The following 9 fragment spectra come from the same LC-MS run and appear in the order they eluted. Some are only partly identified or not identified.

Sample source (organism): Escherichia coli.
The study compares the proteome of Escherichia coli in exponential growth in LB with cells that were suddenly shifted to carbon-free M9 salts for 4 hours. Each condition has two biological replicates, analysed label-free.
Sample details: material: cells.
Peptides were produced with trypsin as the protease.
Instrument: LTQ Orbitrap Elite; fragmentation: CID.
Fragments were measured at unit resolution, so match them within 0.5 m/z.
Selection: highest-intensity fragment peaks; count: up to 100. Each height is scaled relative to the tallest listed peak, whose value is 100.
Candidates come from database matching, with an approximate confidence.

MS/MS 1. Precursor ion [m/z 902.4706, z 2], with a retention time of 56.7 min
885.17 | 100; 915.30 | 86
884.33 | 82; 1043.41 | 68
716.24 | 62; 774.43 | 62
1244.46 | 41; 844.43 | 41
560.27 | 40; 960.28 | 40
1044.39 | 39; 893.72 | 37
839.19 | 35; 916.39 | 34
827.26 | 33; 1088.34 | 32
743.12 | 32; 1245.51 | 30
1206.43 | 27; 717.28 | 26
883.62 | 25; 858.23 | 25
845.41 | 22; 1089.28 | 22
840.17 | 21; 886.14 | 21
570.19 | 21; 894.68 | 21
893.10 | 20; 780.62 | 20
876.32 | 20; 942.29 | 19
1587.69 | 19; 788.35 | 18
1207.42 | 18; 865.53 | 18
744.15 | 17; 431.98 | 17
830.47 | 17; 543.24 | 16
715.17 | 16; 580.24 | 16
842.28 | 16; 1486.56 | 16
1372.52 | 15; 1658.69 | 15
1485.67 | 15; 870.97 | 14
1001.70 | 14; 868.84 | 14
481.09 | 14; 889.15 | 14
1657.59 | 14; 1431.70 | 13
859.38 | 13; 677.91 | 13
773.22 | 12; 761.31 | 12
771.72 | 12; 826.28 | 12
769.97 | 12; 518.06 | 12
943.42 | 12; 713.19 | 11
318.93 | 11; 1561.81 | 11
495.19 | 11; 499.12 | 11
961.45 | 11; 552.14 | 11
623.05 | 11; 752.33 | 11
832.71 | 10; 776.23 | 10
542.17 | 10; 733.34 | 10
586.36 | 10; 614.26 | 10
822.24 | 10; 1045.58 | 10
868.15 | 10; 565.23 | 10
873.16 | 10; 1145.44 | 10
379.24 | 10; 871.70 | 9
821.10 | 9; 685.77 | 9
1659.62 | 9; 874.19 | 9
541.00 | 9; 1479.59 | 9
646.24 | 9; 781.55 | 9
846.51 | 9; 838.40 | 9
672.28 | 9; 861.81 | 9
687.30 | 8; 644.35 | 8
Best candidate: GSVEN(-nh3)GAYKAQGVQLTAK [likely]
Peak labels:
- y9, 915.30
- y10, 1043.41
- y7, 716.24
- b13, 1244.46
- y8, 844.43
- y5, 560.27
- b10, 960.28
- y10 isotope, 1044.39
- p-H2O^2, 893.72
- y9 isotope, 916.39
- y8-NH3, 827.26
- b11, 1088.34
- b8-H2O, 743.12
- b13 isotope, 1245.51
- y11, 1206.43
- y7 isotope, 717.28
- y8 isotope, 845.41
- b11 isotope, 1089.28
- a7, 570.19
- b10-H2O, 942.29
- y11 isotope, 1207.42
- y4, 431.98
- y16^2, 830.47
- y5-NH3, 543.24
- b15 isotope, 1486.56
- b14, 1372.52
- b17 isotope, 1658.69
- b15, 1485.67
- b9, 889.15
- b17, 1657.59
- y14, 1431.70
- b8, 761.31
- y8-H2O, 826.28
- b10-H2O isotope, 943.42
- y3, 318.93
- a6, 499.12
- b10 isotope, 961.45
- y5-H2O, 542.17
- b12, 1145.44

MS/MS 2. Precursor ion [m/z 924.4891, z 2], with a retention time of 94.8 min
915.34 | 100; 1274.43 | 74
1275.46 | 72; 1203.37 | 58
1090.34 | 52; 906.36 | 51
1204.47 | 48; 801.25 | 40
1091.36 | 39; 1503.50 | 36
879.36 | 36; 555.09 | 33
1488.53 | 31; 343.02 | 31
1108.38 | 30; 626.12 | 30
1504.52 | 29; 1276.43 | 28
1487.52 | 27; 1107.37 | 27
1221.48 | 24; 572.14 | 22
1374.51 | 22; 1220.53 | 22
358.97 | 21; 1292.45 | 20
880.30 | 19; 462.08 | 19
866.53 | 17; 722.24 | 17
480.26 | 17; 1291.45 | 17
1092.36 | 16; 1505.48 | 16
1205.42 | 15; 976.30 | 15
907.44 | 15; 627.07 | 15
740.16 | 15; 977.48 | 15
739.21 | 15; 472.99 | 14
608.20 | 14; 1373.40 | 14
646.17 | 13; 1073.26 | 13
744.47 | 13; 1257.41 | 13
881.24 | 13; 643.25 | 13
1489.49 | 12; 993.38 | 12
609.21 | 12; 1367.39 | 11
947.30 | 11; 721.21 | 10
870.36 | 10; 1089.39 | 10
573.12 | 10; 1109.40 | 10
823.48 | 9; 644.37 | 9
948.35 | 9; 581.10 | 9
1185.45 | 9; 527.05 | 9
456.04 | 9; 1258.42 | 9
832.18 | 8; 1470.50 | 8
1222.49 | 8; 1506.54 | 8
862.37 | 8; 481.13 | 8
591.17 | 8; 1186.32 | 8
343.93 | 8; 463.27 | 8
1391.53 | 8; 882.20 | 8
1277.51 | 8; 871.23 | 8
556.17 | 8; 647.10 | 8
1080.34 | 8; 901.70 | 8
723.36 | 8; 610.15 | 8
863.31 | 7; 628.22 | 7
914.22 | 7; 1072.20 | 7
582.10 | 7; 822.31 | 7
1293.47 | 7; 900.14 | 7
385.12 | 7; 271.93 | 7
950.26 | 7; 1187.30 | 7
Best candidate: unknown

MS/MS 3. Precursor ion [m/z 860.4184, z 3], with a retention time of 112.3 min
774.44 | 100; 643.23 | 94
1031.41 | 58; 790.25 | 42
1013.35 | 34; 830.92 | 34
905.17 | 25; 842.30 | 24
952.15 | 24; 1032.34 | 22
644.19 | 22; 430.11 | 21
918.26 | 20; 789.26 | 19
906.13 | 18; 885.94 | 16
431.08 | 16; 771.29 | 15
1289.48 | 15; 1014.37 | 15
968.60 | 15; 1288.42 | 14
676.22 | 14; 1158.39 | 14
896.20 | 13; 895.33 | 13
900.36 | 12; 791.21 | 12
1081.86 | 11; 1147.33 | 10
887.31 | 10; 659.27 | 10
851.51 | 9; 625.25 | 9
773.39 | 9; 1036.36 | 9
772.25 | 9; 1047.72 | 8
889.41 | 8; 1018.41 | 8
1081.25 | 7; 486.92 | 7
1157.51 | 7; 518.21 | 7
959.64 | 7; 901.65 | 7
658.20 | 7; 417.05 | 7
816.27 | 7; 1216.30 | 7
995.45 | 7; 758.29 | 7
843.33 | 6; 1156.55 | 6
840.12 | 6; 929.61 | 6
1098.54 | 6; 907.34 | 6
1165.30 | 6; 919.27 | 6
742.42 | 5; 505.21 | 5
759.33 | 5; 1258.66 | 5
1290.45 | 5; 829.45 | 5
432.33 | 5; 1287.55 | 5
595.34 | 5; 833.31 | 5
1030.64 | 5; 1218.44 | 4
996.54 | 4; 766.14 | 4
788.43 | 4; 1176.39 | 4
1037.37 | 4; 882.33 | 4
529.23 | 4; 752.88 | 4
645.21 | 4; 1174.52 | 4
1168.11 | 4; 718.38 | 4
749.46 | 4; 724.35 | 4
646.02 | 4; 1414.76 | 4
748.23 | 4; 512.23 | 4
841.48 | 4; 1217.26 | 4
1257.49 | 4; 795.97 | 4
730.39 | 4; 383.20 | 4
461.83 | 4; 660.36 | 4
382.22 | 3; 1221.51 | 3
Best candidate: none found

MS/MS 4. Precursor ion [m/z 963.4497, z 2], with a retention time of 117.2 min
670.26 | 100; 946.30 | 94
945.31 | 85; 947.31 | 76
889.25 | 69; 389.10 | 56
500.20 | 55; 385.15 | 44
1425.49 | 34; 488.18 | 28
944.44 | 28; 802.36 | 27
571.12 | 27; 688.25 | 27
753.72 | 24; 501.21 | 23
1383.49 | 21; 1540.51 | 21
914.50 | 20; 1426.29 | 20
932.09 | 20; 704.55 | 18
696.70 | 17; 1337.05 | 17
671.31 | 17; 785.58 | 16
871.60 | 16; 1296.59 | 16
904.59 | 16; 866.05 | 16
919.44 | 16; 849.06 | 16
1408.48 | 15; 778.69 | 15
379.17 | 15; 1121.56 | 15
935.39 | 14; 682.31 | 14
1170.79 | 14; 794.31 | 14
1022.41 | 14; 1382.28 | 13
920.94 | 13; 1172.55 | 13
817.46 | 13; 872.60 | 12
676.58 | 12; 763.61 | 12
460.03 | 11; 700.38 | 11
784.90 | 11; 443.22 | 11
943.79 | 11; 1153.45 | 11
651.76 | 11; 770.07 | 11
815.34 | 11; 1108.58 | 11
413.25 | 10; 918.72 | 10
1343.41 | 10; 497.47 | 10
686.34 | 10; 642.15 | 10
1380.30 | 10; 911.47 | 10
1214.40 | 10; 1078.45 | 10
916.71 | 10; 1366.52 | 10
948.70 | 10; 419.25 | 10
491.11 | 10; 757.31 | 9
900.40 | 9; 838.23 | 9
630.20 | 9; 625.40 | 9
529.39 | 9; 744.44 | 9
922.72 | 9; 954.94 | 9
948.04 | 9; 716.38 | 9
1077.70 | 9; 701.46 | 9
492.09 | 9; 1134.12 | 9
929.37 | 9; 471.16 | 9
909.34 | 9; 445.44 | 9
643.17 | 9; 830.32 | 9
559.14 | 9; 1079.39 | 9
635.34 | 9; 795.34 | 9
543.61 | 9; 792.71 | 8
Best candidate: ATEQLSSMEMM(ox)AVDPLR with an M+1 precursor [very likely]
Cleavages seen: 5 of 16 | From protein: Intermembrane phospholipid transport system permease protein MlaE (mlaE, P64608) | Location: 125-141
Peak labels:
- y6, 670.26
- y4, 500.20
- y3, 385.15
- b13, 1425.49
- y4 isotope, 501.21
- b14, 1540.51
- b13 isotope, 1426.29
- y6 isotope, 671.31
- b13-NH3, 1408.48
- y7, 817.46
- b6, 630.20
- b8-H2O, 830.32

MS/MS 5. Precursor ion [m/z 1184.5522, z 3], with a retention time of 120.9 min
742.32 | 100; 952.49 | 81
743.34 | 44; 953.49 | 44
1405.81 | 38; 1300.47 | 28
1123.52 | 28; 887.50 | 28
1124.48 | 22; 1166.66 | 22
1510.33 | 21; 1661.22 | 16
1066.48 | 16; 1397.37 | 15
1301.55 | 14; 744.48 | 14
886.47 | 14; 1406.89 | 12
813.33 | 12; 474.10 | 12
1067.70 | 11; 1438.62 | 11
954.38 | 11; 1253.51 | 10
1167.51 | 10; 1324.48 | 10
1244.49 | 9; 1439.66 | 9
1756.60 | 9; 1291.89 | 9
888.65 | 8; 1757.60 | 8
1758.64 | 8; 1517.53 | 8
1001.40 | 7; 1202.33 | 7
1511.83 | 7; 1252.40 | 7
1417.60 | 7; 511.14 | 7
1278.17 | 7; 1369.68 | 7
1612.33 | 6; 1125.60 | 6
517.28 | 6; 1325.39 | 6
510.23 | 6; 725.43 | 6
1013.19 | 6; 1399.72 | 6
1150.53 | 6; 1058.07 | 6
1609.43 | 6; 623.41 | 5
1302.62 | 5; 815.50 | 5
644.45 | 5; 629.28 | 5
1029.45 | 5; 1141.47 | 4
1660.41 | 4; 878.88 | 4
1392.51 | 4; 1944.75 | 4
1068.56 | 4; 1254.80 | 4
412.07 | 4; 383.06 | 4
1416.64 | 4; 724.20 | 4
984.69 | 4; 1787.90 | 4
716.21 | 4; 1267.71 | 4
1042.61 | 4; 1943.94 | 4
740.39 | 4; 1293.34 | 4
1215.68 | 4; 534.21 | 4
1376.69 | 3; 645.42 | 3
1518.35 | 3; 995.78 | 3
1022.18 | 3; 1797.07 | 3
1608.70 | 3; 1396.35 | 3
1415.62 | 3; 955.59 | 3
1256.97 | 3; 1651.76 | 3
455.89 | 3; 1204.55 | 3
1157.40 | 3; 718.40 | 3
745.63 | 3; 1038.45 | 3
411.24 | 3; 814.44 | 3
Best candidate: IIHTQ(deam)GYPMC(cam)PDDEVWVADAEGNPLPQGEVGR [toss-up]; or IIHTQGYPMC(cam)PDDEVWVADAEGN(deam)PLPQGEVGR [long shot]
The fragments leave the site open.
From protein: Enterobactin synthase component E (entE, Q8XBV3) | Location: 351-382
Peak labels for the first candidate:
- y7, 742.32
- y9, 952.49
- y7 isotope, 743.34
- y9 isotope, 953.49
- b25^2, 1405.81
- b23^2, 1300.47
- y11, 1123.52
- y11 isotope, 1124.48
- y22-H2O^2, 1166.66
- b30^2, 1661.22
- y10, 1066.48
- y14, 1438.62
- y14 isotope, 1439.66
- y25^2, 1369.68
- y5, 517.28
- b20^2, 1150.53
- y16, 1608.70

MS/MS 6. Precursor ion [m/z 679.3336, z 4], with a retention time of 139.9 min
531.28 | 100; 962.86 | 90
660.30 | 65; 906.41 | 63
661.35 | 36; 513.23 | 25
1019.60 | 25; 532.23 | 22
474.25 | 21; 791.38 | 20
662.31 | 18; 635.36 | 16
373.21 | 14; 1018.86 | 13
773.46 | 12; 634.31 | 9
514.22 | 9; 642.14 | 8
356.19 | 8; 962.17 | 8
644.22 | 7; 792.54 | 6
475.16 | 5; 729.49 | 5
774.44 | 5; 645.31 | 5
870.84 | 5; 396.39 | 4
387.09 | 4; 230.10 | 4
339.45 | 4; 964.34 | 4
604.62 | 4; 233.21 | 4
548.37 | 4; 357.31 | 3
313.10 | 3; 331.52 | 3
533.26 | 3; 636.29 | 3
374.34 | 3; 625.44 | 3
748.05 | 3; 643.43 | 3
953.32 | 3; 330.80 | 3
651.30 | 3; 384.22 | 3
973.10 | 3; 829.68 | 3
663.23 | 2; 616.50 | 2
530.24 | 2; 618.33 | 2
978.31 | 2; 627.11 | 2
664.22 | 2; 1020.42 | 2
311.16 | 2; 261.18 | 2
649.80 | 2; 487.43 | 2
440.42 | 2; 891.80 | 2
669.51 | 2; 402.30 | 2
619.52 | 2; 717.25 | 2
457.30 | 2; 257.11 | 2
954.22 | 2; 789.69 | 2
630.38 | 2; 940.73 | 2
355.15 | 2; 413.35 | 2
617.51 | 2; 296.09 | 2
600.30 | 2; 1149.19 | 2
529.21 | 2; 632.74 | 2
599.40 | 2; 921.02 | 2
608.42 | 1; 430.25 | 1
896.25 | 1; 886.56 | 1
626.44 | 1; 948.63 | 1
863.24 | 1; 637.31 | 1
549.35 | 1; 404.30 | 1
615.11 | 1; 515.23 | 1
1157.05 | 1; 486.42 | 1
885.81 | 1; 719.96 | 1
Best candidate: no reliable match

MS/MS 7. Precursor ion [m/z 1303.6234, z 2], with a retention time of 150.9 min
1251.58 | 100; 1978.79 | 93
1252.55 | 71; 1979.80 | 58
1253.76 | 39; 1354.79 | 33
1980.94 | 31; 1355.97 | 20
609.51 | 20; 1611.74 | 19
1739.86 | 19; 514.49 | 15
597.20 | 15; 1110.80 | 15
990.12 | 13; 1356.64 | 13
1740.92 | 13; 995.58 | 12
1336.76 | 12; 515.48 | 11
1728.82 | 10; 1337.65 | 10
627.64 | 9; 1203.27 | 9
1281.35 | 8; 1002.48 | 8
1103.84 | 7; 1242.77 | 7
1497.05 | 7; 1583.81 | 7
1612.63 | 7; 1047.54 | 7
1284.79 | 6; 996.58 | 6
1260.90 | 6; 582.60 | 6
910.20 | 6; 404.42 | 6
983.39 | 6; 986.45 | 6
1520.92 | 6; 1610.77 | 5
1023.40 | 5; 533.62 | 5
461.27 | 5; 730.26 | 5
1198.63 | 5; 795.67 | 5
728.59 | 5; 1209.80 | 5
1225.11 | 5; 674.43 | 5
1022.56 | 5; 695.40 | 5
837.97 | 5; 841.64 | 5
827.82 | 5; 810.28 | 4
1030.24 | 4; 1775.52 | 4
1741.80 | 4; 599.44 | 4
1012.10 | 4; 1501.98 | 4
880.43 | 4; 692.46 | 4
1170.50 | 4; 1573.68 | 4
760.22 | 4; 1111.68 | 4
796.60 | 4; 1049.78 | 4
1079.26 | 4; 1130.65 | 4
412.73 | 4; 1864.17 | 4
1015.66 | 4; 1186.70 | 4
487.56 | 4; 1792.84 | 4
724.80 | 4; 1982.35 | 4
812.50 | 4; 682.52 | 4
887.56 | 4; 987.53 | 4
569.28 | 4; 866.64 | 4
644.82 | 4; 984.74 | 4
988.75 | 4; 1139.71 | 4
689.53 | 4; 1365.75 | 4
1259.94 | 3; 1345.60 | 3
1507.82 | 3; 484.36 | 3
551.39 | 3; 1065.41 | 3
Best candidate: DGEVLLPAAEDMLPIAC(cam)QMFAEGK with an M+1 precursor [toss-up]; or DGEVLLPAAEDMLPIAC(cam)Q(deam)MFAEGK [long shot]
The extra dalton could be deamidation or an isotope peak.
Peak labels for the first candidate:
- y11, 1251.58
- y18, 1978.79
- y11 isotope, 1252.55
- y18 isotope, 1979.80
- b13, 1354.79
- b13 isotope, 1355.97
- b6-H2O, 609.51
- y15, 1739.86
- b5, 514.49
- b11, 1110.80
- y18^2, 990.12
- y15 isotope, 1740.92
- b10, 995.58
- b13-H2O, 1336.76
- b13-H2O isotope, 1337.65
- b6, 627.64
- b10 isotope, 996.58
- y4, 404.42
- y14, 1610.77
- b8, 795.67
- y7, 810.28
- a6, 599.44
- b11 isotope, 1111.68
- y16-H2O, 1792.84
- y6, 682.52
- b9, 866.64
- y5, 551.39

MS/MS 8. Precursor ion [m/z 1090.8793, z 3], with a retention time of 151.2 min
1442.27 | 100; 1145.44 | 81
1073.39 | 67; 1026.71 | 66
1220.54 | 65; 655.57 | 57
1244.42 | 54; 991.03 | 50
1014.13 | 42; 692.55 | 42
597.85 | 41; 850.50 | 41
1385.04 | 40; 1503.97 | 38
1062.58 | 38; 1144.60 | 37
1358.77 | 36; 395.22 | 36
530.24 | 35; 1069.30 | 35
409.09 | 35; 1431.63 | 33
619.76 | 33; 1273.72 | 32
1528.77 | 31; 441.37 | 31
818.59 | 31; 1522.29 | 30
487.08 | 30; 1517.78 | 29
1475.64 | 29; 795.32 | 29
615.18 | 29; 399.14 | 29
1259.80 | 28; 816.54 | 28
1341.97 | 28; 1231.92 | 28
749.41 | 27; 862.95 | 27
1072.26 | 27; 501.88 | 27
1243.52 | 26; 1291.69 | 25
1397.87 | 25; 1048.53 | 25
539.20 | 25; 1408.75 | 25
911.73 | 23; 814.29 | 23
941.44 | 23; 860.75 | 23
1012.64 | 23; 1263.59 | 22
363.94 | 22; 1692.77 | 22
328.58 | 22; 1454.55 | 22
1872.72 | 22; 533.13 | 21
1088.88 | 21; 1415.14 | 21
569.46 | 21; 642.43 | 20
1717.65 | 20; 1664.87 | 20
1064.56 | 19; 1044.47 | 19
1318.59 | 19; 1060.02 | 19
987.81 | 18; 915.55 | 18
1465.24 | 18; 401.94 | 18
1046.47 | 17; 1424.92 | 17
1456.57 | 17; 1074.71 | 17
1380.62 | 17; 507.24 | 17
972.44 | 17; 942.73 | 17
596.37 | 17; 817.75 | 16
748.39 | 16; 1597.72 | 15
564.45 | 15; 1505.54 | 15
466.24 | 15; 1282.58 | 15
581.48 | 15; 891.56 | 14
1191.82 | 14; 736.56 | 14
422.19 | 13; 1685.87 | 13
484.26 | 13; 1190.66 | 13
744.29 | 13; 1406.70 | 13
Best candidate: LLDVPFTM(ox)ADATTLTEAGYVGEDVENIIQK with an M+1 precursor [very likely]
Cleavages seen: 9 of 29 | From protein: ATP-dependent Clp protease ATP-binding subunit ClpX (clpX, P0A6H3) | Location: 135-164
Peak labels:
- b19^2, 1014.13
- b26^2, 1385.04
- y10, 1144.60
- b4, 441.37
- y28^2, 1522.29
- y14-NH3, 1517.78
- y11, 1243.52
- b12, 1291.69
- y8-NH3, 941.44
- b24^2 or a12, 1263.59
- y26^2, 1415.14
- b8-H2O, 915.55
- y4-NH3, 484.26
- b11, 1190.66
- y6, 744.29
- y12, 1406.70

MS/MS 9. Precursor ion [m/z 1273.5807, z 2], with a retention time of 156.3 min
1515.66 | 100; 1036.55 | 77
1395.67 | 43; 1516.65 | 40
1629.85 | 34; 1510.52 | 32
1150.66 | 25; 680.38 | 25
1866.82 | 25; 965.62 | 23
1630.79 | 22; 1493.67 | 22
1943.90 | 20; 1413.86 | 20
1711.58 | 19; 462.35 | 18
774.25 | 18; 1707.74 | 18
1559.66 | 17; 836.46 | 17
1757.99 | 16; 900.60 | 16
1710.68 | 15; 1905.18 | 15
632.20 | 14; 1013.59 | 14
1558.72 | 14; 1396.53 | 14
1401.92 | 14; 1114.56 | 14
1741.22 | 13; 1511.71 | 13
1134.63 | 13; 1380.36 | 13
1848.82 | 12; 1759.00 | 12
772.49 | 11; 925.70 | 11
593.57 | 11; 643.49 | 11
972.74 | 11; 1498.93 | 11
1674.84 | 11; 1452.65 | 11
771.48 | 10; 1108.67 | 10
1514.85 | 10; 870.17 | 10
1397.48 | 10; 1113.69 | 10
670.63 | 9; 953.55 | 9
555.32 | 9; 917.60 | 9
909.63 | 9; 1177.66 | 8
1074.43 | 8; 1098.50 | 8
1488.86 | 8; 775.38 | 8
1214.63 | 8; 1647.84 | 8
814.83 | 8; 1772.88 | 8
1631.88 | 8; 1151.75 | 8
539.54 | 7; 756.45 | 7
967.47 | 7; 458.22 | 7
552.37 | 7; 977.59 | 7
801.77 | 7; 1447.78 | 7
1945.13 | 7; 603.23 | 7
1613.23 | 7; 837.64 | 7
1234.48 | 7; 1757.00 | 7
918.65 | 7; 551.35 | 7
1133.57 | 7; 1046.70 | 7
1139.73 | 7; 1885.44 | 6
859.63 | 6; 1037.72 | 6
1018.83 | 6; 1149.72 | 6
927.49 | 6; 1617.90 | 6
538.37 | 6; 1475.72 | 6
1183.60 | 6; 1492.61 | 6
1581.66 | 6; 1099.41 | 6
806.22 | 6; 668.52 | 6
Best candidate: N(deam)SQTGNWQAYDMIAEGVSMITTK [toss-up]; or NSQ(deam)TGNWQAYDMIAEGVSMITTK [long shot]; or NSQTGN(deam)WQAYDMIAEGVSMITTK [long shot]
The fragments leave the site open.
From protein: Intermembrane phospholipid transport system binding protein MlaC (mlaC, P0ADV7) | Location: 155-177
Peak labels for the first candidate:
- y10, 1036.55
- y13, 1395.67
- y15, 1629.85
- b13, 1510.52
- y6, 680.38
- b17, 1866.82
- y9, 965.62
- y15 isotope, 1630.79
- b13-NH3, 1493.67
- y17, 1943.90
- b15 isotope, 1711.58
- y4, 462.35
- y8, 836.46
- y16, 1757.99
- b15, 1710.68
- y14, 1558.72
- y13 isotope, 1396.53
- b13 isotope, 1511.71
- b17-H2O, 1848.82
- y16 isotope, 1759.00
- y17^2, 972.74
- y20^2, 1108.67
- b6, 603.23
- y8 isotope, 837.64
- b10-H2O, 1133.57
- y10 isotope, 1037.72
- y11, 1149.72
- b13-H2O, 1492.61
- b14, 1581.66